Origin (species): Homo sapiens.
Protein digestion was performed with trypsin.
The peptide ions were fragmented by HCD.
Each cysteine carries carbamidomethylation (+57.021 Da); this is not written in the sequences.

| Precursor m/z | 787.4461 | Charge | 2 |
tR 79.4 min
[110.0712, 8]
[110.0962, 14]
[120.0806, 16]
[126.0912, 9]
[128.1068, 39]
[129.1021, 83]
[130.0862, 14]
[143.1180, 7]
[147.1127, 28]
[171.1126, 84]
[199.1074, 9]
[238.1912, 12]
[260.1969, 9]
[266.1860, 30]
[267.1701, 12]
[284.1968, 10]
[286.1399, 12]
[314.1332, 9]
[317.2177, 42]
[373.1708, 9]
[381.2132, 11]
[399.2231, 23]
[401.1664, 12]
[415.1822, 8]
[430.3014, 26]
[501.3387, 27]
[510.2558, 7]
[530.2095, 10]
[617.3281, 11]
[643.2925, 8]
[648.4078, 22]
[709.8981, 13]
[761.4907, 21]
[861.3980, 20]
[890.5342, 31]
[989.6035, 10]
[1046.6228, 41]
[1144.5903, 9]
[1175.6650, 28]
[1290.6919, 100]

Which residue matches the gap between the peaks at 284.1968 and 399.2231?
The match is aspartate (D): gap 115.0263, residue mass 115.0269.

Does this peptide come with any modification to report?
Yes. Mods: acetylation on the N-terminus.

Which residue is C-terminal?
K (lysine).

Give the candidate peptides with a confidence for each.
(ac)-LKDEGVELFAIGIK (confidence 0.99)

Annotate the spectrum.
120.0806 Imm-F, 128.1068 a1, 129.1021 y1-H2O, 130.0862 y1-NH3, 143.1180 int IG-CO, 147.1127 y1, 171.1126 int IG, 260.1969 y2, 266.1860 b2-H2O, 267.1701 b2-NH3, 284.1968 b2, 286.1399 int EGV, 317.2177 y3, 373.1708 int KDE, 381.2132 b3-H2O, 399.2231 b3, 401.1664 int DEGV, 415.1822 int EGVE, 430.3014 y4, 501.3387 y5, 510.2558 b4-H2O, 648.4078 y6, 709.8981 y13++, 761.4907 y7, 890.5342 y8, 989.6035 y9, 1046.6228 y10, 1144.5903 b10, 1175.6650 y11, 1290.6919 y12